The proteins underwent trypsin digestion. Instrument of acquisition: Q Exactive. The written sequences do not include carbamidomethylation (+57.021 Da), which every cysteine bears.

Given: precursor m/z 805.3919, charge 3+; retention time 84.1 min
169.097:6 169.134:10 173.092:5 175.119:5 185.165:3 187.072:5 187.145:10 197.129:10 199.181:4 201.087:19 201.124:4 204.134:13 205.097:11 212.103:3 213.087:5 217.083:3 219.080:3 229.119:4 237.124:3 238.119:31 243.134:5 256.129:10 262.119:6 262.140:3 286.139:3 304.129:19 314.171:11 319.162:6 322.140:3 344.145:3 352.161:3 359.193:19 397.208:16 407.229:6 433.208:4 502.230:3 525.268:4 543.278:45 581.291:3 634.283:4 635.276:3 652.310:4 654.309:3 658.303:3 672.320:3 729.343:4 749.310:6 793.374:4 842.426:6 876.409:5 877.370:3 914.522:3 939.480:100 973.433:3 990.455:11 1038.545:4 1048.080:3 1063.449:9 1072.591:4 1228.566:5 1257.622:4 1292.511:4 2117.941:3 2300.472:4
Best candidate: AEIEQSAFNPASMVPGIEPSPDK
Est. probability: 99%
Lower-ranked matches: none
Calculated mass: 2413.1471 Da
Observed mass: 2413.154 Da
Cleavage: one end was not made by the enzyme
Order not shown by the fragments: A1-E2, E4-S6, P10-M13, G16-I17, P19-S20, D22-K23
Fragment matches:
internal PA 169.097
internal VP-28 169.134
a2 173.092
internal VP 197.129
b2 201.087
internal NP 212.103
internal PD 213.087
internal SM 219.080
internal PAS-18 238.119
internal EI 243.134
internal PAS 256.129
internal FN 262.119
y2 262.140
b3 314.171
y3 359.193
internal PGIE 397.208
y5-18 525.268
y5 543.278
internal PGIEPS 581.291
y6-18 654.309
b6 658.303
y6 672.320
b7 729.343
y8 842.426
b8 876.409
y9 939.480
b9-17 973.433
b9 990.455
y10 1038.545